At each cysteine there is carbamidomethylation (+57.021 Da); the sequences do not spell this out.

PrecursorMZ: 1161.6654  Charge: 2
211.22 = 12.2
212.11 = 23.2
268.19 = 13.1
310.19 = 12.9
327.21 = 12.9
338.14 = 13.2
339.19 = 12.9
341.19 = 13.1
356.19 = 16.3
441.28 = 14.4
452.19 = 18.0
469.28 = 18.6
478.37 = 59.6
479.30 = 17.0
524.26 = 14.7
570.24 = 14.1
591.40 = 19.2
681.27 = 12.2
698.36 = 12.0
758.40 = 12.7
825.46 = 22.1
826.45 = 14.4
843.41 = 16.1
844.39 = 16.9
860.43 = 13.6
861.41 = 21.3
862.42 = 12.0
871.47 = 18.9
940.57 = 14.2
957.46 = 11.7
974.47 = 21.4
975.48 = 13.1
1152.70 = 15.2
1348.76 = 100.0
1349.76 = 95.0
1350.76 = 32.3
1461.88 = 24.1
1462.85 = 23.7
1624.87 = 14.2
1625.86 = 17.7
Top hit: NPSGLTQYIPVLVDSFLPLLK(+8)
Estimated confidence: 99%
Modified residues: a heavy SILAC label on K21; Formula: C104[13C]6H176N22[15N]2O30; Mass error: +1.6 ppm
Matched peaks: 212.11 b2 | 268.19 y2 | 338.14 b4-H2O | 356.19 b4 | 441.28 a5 | 452.19 b5-NH3 | 469.28 b5 | 478.37 y4 | 479.30 y4 13C | 570.24 b6 | 591.40 y5 | 681.27 b7-NH3 | 698.36 b7 | 825.46 y7 | 826.45 y7 13C | 843.41 b8-H2O | 844.39 b8-NH3 | 861.41 b8 | 862.42 b8 13C | 940.57 y8 | 957.46 b9-NH3 | 974.47 b9 | 975.48 b9 13C | 1152.70 y10 | 1348.76 y12 | 1349.76 y12 13C | 1461.88 y13 | 1462.85 y13 13C | 1624.87 y14 | 1625.86 y14 13C

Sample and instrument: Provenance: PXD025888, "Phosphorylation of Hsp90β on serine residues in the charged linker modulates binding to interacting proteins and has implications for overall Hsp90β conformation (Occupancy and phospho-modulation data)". Sample species: Homo sapiens. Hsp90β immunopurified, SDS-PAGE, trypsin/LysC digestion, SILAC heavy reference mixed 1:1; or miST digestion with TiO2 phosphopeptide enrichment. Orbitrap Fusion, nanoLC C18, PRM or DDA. Spectra were acquired on Orbitrap Fusion. The fragment scans are low resolution (about ±0.5 m/z).